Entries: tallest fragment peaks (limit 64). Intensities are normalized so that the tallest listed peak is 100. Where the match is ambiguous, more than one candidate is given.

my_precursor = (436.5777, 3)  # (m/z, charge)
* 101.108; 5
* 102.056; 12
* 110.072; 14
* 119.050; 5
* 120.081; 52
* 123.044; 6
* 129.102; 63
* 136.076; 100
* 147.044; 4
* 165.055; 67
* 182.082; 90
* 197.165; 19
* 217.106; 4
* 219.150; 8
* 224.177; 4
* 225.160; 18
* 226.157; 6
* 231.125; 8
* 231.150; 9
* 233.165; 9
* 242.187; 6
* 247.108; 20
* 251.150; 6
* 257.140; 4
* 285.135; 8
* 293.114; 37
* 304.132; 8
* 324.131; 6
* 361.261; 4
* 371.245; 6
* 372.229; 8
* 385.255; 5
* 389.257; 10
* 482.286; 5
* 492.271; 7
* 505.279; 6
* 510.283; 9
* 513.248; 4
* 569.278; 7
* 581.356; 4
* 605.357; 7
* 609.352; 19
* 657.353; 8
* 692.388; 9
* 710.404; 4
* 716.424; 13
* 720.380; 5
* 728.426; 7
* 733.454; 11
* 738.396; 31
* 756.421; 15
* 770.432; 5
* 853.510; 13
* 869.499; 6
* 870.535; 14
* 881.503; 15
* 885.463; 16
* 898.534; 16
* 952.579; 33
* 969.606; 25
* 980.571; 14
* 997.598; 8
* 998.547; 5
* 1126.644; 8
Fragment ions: y1 = 182.08, b2 = 242.19, b3 = 389.26, b7 = 898.53, b8 = 997.60, b9 = 1126.64, y2-H2O = 293.11, b2-H2O = 224.18, b2-NH3 = 225.16, b3-H2O = 371.25, b3-NH3 = 372.23, b6-H2O = 733.45, b7-NH3 = 881.50, b8-NH3 = 980.57, a1 = 101.11, a3 = 361.26, a7 = 870.54, a8 = 969.61, int PK = 226.16, int HF-CO = 257.14, int HF = 285.14, int FPKH = 510.28, int HFVE = 513.25, int PKHFV = 609.35, int PKHFVE = 738.40, imm. E = 102.06, imm. H = 110.07, imm. F = 120.08, imm. Y = 136.08
Possible sequences:
- KLFPKHFVEY 99%
Modifications: none | Formula: C66H94N14O14 | Mass error: +3.0 ppm | Bond coverage: 5 of 9 | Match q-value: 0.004 | Organism: Homo sapiens | Observed mass: 1306.711 Da | Order taken from the database: K1-L2, P4-F7

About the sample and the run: The sample was obtained from Homo sapiens. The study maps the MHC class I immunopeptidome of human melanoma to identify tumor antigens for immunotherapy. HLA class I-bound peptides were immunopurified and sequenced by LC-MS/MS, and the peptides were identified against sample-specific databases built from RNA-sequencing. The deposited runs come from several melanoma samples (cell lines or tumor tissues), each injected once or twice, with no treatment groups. Note that the peptides were measured with no protease digestion. Note that the instrument was orbitrap.